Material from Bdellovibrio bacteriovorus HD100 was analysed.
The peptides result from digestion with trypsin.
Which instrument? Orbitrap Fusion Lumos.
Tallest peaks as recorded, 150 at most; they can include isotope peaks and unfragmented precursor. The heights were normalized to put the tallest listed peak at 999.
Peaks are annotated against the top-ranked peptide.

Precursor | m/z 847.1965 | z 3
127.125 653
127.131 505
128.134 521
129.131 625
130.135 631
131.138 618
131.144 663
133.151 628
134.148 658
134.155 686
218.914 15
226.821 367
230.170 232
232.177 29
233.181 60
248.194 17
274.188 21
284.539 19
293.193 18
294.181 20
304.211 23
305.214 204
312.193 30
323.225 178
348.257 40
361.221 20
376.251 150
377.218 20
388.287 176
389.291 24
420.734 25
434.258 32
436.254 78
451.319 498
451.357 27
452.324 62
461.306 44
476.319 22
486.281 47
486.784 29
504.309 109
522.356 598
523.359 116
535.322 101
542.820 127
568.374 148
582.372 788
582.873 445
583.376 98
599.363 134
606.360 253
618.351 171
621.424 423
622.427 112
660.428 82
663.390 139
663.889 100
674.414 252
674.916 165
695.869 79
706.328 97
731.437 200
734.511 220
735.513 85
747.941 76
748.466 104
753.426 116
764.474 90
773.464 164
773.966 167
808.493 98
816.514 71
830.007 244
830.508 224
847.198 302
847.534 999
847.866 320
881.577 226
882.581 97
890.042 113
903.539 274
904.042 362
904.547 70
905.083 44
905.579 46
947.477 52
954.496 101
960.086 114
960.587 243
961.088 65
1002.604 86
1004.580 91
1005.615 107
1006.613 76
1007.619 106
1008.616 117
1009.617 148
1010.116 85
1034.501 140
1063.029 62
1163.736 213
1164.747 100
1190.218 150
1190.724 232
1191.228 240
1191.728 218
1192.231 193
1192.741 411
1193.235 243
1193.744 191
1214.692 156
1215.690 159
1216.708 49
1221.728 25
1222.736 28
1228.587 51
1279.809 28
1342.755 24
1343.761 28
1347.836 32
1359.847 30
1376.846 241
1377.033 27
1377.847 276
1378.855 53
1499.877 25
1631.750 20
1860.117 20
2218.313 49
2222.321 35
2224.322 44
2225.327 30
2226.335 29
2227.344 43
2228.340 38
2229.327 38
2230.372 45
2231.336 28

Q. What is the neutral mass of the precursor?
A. The neutral mass is 2538.568 Da, from (m/z − 1.00728) × 3.

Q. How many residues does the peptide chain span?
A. Residue count: 15.

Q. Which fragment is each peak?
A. 451.319: y1 +K[TMTpro]; 522.356: y2 +A; 621.424: y3 +V; 734.511: y4 +L; 881.577: y5 +F; 1376.846: y10; 905.083: y11++ +K[TMTpro]; 376.251: b1 +[TMTpro]-A; 504.309: b2 +Q; 618.351: b3 +N; 731.437: b4 +L; 1163.736: b5 +K[TMTpro]; 582.372: b5++; 674.414: b7++ +PS; 773.464: b9++ +PT; 830.007: b10++ +L; 903.539: b11++ +F; 960.086: b12++ +L; 1009.617: b13++ +V; 348.257: a1; 476.319: a2; 847.198: parent+++; 294.181: PTL-H2O internal; 312.193: PTL internal; 305.214: intact tag; 127.125: tag reporter; 127.131: tag reporter; 128.134: tag reporter; 129.131: tag reporter; 130.135: tag reporter; 131.138: tag reporter; 131.144: tag reporter; 133.151: tag reporter; 134.148: tag reporter; 134.155: tag reporter; 452.324: y1 isotope; 523.359: y2 isotope; 582.873: b5++ isotope; 583.376: b5++ 2nd isotope; 622.427: y3 isotope; 674.916: b7++ isotope; 735.513: y4 isotope; 773.966: b9++ isotope; 830.508: b10++ isotope; 882.581: y5 isotope; 904.042: b11++ isotope; 904.547: b11++ 2nd isotope; 905.579: y11++ isotope; 960.587: b12++ isotope; 961.088: b12++ 2nd isotope; 1010.116: b13++ isotope; 1164.747: b5 isotope; 1377.847: y10 isotope; 1378.855: y10 2nd isotope

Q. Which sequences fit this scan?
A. [TMTpro]-AQNLK[TMTpro]PSPTLFLVAK[TMTpro]
Conf.: 0.99
Competing matches: none

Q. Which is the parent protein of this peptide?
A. Aspartate aminotransferase (aspC, Q6MQ59), residues 8 to 22.

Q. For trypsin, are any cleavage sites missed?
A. Missed cleavages: none.